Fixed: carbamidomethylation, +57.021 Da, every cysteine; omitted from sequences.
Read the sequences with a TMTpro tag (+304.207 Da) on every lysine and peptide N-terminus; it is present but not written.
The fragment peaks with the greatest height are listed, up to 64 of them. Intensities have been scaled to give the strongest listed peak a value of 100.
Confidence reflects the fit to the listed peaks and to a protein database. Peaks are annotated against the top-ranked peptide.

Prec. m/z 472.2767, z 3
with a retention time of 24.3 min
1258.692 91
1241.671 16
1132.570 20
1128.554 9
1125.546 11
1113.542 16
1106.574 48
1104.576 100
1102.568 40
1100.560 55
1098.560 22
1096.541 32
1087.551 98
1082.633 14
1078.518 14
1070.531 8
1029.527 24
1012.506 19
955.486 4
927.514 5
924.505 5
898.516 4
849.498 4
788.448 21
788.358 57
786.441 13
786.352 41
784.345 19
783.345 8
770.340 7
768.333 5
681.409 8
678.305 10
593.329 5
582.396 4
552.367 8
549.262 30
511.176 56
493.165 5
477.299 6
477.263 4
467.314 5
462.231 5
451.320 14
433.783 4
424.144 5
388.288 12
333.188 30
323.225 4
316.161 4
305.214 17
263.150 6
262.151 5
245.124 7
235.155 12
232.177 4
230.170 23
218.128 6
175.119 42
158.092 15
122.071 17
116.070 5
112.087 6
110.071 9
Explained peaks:
175.119 → y1+ +R
262.151 → y2+ +S
333.188 → y3+ +A
462.231 → y4+ +E
549.262 → y5+ +S
678.305 → y6+ +E
433.783 → b2++ +KE
477.299 → b3++ +S
1082.633 → b4+ +E
158.092 → y1-NH3+
245.124 → y2-NH3+
316.161 → y3-NH3+
112.087 → immonium R-NH3
305.214 → intact tag
Proposed sequence: KESEASR, probability 90%
Calculated monoisotopic mass: 1413.8073 Da
Precursor mass error: +0.7 ppm
Share of listed intensity explained: 16%
Backbone bonds with an ion: 6 of 6
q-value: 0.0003
Protein match: Protein phosphatase 1 regulatory subunit 12A (Ppp1r12a, Q9DBR7)

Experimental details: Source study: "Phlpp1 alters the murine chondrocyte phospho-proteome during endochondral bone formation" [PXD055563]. The sample under study is from Mus musculus. Experimental condition: material: chondrocytes; extract: total protein (unenriched); fraction: 02. Proteins were cut into peptides with trypsin. For these measurements the instrument was Orbitrap Fusion Lumos.